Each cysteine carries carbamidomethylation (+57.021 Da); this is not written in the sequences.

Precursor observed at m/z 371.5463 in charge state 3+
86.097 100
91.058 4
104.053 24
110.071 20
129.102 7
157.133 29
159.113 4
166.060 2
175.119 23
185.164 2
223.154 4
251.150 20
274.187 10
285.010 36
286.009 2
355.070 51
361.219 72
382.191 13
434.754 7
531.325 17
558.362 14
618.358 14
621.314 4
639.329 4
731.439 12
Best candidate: MIHLSGLSVR
P(correct): 99%
Mods: none
Formula: C48H85N15O13S
Explained intensity: 70%
Cleavages seen: 8 of 9
From protein: Polysaccharide biosynthesis protein (wbpM, Q88LX2)
Protein's organism: Pseudomonas putida
Neutral mass: 1111.617 Da
Residues the ladder does not order: M1-I2
Identified fragments: 86.097 -> immonium L/I | 361.219 -> y3 | 104.053 -> immonium M | 175.119 -> y1 | 110.071 -> immonium H | 251.150 -> IH internal | 531.325 -> y5 | 618.358 -> y6 | 382.191 -> b3 | 731.439 -> y7 | 274.187 -> y2 | 434.754 -> y8^2 | 639.329 -> b6 | 621.314 -> b6-H2O | 223.154 -> IH-CO internal

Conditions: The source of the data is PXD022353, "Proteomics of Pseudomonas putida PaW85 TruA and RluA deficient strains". Sampled organism(s): Pseudomonas putida KT2440. Sample conditions: strain: PaW85 (KT2440 isogenic); material: whole cells; genotype: truA deletion; medium: M9 glucose + casamino acids; time: mid-log phase. Peptides were produced with trypsin as the protease. Spectra were acquired on LTQ Orbitrap XL.